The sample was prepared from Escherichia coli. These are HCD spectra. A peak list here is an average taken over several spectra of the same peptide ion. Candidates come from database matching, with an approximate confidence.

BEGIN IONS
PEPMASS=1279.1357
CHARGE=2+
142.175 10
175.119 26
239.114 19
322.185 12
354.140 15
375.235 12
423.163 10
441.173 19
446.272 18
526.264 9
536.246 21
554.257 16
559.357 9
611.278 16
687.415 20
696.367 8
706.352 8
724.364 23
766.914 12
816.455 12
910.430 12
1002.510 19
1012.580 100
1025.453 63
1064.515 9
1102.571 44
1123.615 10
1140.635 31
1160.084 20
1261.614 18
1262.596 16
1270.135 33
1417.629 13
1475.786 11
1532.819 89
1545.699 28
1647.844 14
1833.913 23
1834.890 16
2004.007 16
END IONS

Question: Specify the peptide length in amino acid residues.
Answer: The peptide is 24 residues long.

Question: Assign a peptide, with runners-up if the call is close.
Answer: THDSIGLGEDGPTHQPVEQIASLR
Estimated confidence: confident, 99%
Lower-ranked matches: nothing close

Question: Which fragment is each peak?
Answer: y1 175.119; y3 375.235; y4 446.272; y5 559.357; y6 687.415; y7 816.455; y9 1012.580; y10 1140.635; y13 1475.786; y14 1532.819; y14++ 766.914; y15 1647.844; y17 1833.913; y19 2004.007; y19++ 1002.510; y21++ 1102.571; y22++ 1160.084; b2 239.114; b3 354.140; b4 441.173; b5 554.257; b6 611.278; b7 724.364; b9 910.430; b10 1025.453; b14 1417.629; b15 1545.699; y10-NH3 1123.615; b4-H2O 423.163; b5-H2O 536.246; b7-H2O 706.352; a5 526.264; a7 696.367; precursor-H2O++ 1270.135; y17 isotope 1834.890